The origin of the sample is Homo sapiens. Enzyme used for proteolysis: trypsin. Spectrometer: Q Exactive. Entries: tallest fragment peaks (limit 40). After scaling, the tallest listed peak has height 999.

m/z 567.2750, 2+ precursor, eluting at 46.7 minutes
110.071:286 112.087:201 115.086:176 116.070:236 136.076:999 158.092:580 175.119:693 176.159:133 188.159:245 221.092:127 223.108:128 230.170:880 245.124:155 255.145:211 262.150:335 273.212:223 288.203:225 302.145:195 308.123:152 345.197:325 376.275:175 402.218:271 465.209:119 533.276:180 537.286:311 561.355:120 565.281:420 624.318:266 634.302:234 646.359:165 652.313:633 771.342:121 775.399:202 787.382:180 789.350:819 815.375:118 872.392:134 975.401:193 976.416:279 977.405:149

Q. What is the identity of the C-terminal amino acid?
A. Arginine [R].

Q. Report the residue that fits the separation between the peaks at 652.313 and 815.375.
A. The residue mass of tyrosine (Y) is 163.063, which matches the gap of 163.062.

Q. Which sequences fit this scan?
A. [TMT6plex]-DGYSYGSR (confident)

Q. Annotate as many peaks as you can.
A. 136.076 = Imm-Y | 230.170 = tag ion | 789.350 = y7 | 175.119 = y1 | 652.313 = b4 | 158.092 = y1-NH3 | 565.281 = b3 | 262.150 = y2 | 345.197 = b1 | 537.286 = a3 | 402.218 = b2 | 624.318 = a4 | 634.302 = b4-H2O | 112.087 = Imm-R-NH3 | 302.145 = y3-NH3 | 787.382 = a5 | 245.124 = y2-NH3 | 308.123 = internal-GYS | 872.392 = b6 | 221.092 = internal-GY | 771.342 = y7-H2O | 465.209 = y4-NH3 | 815.375 = b5